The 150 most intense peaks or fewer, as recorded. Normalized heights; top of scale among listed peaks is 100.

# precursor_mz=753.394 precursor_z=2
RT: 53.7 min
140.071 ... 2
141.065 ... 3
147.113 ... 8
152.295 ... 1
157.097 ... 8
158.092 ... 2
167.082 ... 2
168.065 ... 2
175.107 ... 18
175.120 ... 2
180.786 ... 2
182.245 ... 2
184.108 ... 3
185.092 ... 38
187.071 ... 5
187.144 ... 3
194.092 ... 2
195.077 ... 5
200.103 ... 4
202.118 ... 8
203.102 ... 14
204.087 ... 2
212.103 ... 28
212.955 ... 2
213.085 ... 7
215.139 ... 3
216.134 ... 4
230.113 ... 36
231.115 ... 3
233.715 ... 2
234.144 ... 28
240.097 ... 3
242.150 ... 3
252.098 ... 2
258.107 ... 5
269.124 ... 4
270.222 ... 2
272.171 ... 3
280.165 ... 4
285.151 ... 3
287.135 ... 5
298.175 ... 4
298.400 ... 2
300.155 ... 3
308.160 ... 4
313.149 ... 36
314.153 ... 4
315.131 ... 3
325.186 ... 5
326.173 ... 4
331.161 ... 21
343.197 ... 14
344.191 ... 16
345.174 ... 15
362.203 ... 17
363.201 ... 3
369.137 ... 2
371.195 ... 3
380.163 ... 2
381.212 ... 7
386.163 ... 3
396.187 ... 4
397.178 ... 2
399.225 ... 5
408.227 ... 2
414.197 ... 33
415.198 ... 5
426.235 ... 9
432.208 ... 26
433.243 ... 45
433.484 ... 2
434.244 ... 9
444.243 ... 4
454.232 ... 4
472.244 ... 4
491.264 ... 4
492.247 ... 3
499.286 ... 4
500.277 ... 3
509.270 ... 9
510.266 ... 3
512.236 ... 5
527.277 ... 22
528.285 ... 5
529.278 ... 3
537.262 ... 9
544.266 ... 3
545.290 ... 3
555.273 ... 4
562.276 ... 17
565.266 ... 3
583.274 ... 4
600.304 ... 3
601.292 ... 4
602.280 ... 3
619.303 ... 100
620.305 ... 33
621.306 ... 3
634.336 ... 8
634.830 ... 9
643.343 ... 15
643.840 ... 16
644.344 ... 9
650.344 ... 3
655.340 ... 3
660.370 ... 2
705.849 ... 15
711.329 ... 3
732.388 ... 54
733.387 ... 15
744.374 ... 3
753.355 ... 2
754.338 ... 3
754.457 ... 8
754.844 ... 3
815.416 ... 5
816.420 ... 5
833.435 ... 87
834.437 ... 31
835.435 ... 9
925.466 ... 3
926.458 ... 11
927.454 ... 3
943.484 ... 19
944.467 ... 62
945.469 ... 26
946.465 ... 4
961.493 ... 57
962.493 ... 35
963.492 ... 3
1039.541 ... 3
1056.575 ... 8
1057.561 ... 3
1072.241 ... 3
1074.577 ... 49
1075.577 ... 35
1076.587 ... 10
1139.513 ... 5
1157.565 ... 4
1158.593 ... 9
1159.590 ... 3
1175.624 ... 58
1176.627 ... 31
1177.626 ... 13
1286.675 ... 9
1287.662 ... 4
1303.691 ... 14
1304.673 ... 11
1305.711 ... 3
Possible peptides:
  TTQTLQTLGEAQSK, secure
PTMs: none
Bonds covered: 12 of 13
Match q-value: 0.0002
Source protein: Myb-binding protein 1A (Mybbp1a, O35821)
Organism: Rattus norvegicus
Order taken from the database: none
Peak assignments:
619.303 y6+
833.435 y8+
944.467 y9-NH3+
1175.624 y11+
961.493 y9+
732.388 y7+
1074.577 y10+
433.243 y4+
185.092 b2-H2O+
313.149 b3-H2O+
230.113 internal TQ
1075.577 y10+ 13C
962.493 y9+ 13C
414.197 b4-H2O+
620.305 y6+ 13C
1176.627 y11+ 13C
834.437 y8+ 13C
212.103 internal TQ-H2O
234.144 y2+
432.208 b4+
945.469 y9-NH3+ 13C
527.277 b5-H2O+
331.161 b3+
943.484 y9-H2O+
175.107 a2+
362.203 y3+
562.276 y5+
643.840 y12-H2O++ 13C
344.191 y3-H2O+
733.387 y7+ 13C
643.343 y12-H2O++
345.174 y3-NH3+
203.102 b2+
1303.691 y12+
343.197 internal QTL
1177.626 y11+ 13C2
1076.587 y10+ 13C2
1158.593 y11-NH3+
835.435 y8+ 13C2
644.344 y12-H2O++ 13C2
434.244 y4+ 13C
202.118 internal TQ-CO
147.113 y1+
1056.575 y10-H2O+
287.135 internal AQS
528.285 b5-H2O+ 13C
415.198 b4-H2O+ 13C
258.107 internal GEA
325.186 internal QTL-H2O
815.416 y8-H2O+
816.420 y8-H2O+ 13C
187.071 internal GE
946.465 y9-NH3+ 13C2
444.243 internal TQTL
200.103 internal AQ
472.244 y9-H2O++
601.292 y6-H2O+
269.124 internal AQS-H2O
216.134 y2-H2O+
314.153 b3-H2O+ 13C
621.306 y6+ 13C2
545.290 b5+
215.139 internal TL
544.266 y5-H2O+
1159.590 y11-NH3+ 13C
300.155 internal LGE
240.097 internal GEA-H2O
963.492 y9+ 13C2
371.195 internal LGEA
655.340 b6-H2O+
242.150 internal LQ
187.144 internal TL-CO
231.115 internal TQ 13C
602.280 y6-NH3+
529.278 y10-NH3++

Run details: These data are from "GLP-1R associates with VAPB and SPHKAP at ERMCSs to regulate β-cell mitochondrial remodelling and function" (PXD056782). The biological source of the sample is Rattus norvegicus. Peptides were produced with trypsin as the protease. Recorded with HCD fragmentation (instrument: Q Exactive).